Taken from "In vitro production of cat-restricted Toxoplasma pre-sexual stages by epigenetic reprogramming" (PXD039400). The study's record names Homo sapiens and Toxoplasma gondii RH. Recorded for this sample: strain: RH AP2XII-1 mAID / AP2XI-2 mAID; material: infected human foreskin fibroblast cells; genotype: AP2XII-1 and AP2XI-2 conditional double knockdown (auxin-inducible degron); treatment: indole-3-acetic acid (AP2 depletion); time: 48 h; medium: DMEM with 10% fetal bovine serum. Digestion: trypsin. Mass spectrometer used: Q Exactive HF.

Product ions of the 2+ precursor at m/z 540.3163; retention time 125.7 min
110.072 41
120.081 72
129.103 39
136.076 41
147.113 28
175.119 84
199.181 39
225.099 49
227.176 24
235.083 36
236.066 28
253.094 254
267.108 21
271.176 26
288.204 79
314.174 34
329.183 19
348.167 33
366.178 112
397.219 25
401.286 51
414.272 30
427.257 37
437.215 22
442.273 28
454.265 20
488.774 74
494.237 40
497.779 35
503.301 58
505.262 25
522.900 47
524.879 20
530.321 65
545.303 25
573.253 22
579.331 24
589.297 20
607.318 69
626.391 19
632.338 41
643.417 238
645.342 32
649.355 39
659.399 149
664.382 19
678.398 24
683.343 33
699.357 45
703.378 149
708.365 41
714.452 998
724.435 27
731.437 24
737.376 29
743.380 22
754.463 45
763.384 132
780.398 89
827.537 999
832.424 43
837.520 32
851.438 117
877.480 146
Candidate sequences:
* DHLALELLR | confident, 99%
Modifications: none | Share of listed intensity explained: 60% | Bond coverage: 6 of 8 | Source protein: TPR domain-containing protein (BN1205_015880, B9Q5A1) | Residues whose order the peaks leave open: D1-H2, L5-E6
Labelled peaks: 175.119 -> y1, 288.204 -> y2, 401.286 -> y3, 643.417 -> y5, 714.452 -> y6, 827.537 -> y7, 414.272 -> y7^2, 253.094 -> b2, 366.178 -> b3, 437.215 -> b4, 271.176 -> y2-17, 626.391 -> y5-17, 235.083 -> b2-18, 348.167 -> b3-18, 225.099 -> a2, 199.181 -> int. LL-28, 227.176 -> int. LL, 314.174 -> int. ALE, 427.257 -> int. LALE, 110.072 -> H immonium